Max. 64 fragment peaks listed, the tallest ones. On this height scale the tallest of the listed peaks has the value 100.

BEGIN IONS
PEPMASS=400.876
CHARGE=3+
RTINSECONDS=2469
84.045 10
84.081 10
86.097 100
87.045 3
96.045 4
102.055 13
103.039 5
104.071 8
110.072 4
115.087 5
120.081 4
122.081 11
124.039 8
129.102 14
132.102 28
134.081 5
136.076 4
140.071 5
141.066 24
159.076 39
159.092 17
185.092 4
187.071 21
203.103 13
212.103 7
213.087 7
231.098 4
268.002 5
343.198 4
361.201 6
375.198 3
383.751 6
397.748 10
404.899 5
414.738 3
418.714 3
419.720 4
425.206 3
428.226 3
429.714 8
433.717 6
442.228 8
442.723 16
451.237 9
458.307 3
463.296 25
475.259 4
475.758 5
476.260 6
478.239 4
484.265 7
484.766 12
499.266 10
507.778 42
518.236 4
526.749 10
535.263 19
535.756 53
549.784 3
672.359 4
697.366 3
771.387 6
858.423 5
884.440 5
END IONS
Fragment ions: 132.102 (y1 +L); 343.198 (y3 +PN); 414.738 (y7++); 507.778 (y8++ +W); 187.071 (b2 +GE); 771.387 (b6); 858.423 (b7 +S); 429.714 (b7++); 478.239 (b8++ +P); 535.263 (b9++ +N); 499.266 (y8-NH3++); 526.749 (b9-NH3++); 159.076 (a2); 185.092 (int. SP); 212.103 (int. PN); 84.045 (E-H2O immonium); 84.081 (K-NH3 immonium); 86.097 (L/I immonium); 102.055 (E immonium); 159.092 (W immonium)
Interpretation: GEWNRKSPNL
Estimated confidence: 99%
Chemical formula: C52H81N17O16; Share of listed intensity explained: 51%; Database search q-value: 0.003; Precursor neutral mass: 1199.606 Da; Stretches of unproven order: G1-E2, N4-K6

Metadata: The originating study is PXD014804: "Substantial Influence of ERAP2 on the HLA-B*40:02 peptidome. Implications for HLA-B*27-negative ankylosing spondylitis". Taxonomy: Homo sapiens. Conditions of this sample: strain: HMy2.C1R transfected with HLA-B*40:02; material: B lymphoblastoid cells; extract: HLA class I-bound peptides (W6/32 immunoaffinity, acid elution). Digestion: none; peptides measured without protease treatment. The spectra come from Q Exactive, and fragmentation was by HCD.